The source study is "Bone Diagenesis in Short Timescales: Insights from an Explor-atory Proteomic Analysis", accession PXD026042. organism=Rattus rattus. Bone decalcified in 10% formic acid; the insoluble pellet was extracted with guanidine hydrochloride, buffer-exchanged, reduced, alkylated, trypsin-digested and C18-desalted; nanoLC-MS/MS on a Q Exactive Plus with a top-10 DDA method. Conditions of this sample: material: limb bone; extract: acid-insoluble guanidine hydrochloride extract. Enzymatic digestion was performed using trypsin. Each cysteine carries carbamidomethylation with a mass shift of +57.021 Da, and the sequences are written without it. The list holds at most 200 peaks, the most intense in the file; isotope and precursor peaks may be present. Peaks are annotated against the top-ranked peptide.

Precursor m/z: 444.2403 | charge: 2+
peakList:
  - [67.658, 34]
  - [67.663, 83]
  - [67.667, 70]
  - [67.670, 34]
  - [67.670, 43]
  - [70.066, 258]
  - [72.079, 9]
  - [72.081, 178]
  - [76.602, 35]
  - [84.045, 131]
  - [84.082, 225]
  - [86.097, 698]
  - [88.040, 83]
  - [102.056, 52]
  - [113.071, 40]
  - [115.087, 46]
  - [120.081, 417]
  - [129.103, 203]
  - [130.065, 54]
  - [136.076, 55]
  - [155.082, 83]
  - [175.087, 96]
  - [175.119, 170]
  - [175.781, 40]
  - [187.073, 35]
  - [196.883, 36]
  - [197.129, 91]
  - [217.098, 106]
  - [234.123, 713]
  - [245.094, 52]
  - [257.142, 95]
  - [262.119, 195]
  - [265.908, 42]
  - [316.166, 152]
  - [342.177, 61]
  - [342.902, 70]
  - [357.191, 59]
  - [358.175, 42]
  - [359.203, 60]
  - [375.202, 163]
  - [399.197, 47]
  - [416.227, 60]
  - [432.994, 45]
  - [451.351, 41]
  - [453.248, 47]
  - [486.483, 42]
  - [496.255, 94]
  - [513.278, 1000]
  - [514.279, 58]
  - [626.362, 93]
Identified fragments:
175.119	y1
359.203	y3
416.227	y4
513.278	y5
257.142	y5^2
626.362	y6
262.119	b2
375.202	b3
342.177	y3-NH3
399.197	y4-NH3
496.255	y5-NH3
245.094	b2-NH3
357.191	b3-H2O
358.175	b3-NH3
234.123	a2
155.082	internal PG
70.066	P immonium
86.097	L/I immonium
120.081	F immonium
514.279	y5 iso1
Top hit: NFLPGPSR [strong]
Molecular formula: C40H62N12O11 | Monoisotopic mass: 886.4661 Da | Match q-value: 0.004 | Protein match: Carboxypeptidase Z (Cpz, O54858) | Protein positions: 593-600